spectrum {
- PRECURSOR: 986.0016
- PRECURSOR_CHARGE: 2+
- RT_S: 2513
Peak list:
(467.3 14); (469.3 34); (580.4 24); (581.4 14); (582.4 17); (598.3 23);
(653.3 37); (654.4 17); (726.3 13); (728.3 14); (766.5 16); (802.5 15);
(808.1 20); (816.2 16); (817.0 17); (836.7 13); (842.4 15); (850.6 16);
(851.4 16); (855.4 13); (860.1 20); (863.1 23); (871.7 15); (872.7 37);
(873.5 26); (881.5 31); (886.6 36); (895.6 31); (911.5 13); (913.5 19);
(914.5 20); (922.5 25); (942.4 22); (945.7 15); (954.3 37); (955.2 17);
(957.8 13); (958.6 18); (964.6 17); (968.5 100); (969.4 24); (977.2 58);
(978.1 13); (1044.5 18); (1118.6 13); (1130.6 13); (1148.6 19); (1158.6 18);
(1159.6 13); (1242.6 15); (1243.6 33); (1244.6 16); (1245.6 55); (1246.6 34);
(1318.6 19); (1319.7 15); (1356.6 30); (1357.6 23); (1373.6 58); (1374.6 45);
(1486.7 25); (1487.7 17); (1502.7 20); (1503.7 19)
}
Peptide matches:
* EVQQIQSNYDIAIAELH [0.90]
Theoretical neutral mass: 1969.9745 Da
Precursor mass error: +7.2 ppm
Intensity explained: 46%
Backbone bonds with an ion: 11 of 16
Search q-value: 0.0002
Termini: one end was not made by the enzyme
Annotation:
467.3 b4-18
469.3 y4
582.4 y5
598.3 b5
653.3 y6
654.4 y6+i
726.3 b6
766.5 y7
808.1 y14^2
881.5 y8
977.2 precursor-18^2
1044.5 y9
1158.6 y10
1159.6 y10+i
1245.6 y11
1246.6 y11+i
1318.6 b11
1319.7 b11+i
1356.6 y12-17
1357.6 y12-17+i
1373.6 y12
1374.6 y12+i
1486.7 y13
1487.7 y13+i
1502.7 b13
1503.7 b13+i

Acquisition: Experimental condition: run type: standard; material: synthetic tryptic peptide pool. Instrument used: Orbitrap Fusion ETD. Fragmentation used: CID. Expect fragment mass errors of up to 0.5 m/z. Material: synthetic peptides.